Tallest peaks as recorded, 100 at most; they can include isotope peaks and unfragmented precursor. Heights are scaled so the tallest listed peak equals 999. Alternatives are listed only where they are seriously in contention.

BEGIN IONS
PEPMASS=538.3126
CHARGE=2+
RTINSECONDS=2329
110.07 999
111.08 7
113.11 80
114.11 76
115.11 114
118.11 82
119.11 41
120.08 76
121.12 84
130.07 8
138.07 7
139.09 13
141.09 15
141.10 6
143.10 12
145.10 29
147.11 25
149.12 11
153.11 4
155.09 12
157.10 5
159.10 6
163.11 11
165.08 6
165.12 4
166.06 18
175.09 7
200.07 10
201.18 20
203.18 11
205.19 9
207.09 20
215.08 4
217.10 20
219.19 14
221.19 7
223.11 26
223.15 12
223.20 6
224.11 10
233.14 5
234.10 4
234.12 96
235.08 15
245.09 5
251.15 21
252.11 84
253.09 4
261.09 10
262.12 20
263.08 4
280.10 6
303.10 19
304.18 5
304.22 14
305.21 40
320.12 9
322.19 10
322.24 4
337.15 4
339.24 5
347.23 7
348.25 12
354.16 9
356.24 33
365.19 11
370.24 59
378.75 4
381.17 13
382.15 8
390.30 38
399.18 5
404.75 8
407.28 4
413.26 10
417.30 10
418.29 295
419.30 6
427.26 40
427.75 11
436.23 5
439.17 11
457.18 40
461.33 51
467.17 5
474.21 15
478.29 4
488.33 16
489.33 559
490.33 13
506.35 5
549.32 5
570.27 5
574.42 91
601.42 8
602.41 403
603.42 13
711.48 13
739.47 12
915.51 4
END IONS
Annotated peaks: 223.11 (y2), 337.15 (y3), 474.21 (y4), 418.29 (b1), 489.33 (b2), 602.41 (b3), 739.47 (b4), 370.24 (b4++), 427.26 (b5++), 320.12 (y3-NH3), 457.18 (y4-NH3), 570.27 (y5-NH3), 390.30 (a1), 461.33 (a2), 574.42 (a3), 711.48 (a4), 223.15 (internal LH-CO), 224.11 (internal HN-CO), 251.15 (internal LH), 252.11 (internal HN), 322.19 (internal ALH), 365.19 (internal LHN), 399.18 (internal HNF), 436.23 (internal ALHN), 110.07 (H immonium), 305.21 (whole tag), 113.11 (tag reporter), 114.11 (tag reporter), 115.11 (tag reporter), 118.11 (tag reporter), 119.11 (tag reporter), 121.12 (tag reporter), 111.08 (H immonium isotope), 419.30 (b1 isotope), 490.33 (b2 isotope), 603.42 (b3 isotope)
Peptide: (+304.21)-LALHNFG [fairly high]
Formula: C43[13C]7H78N13[15N]O12
Calculated monoisotopic mass: 1074.6129 Da
Share of listed intensity explained: 81%
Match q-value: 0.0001
Observed mass: 1074.611 Da

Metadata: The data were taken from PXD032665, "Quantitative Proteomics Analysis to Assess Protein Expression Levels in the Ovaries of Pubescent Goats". Organism(s): Capra hircus. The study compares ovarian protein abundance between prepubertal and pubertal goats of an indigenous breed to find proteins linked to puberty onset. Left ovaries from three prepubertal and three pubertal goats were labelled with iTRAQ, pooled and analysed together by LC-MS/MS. Sample conditions: strain: Anhui white goat; material: ovary; itraq mix: prepubertal and pubertal ovaries. The digestion used trypsin. Note that the instrument was Q Exactive HF.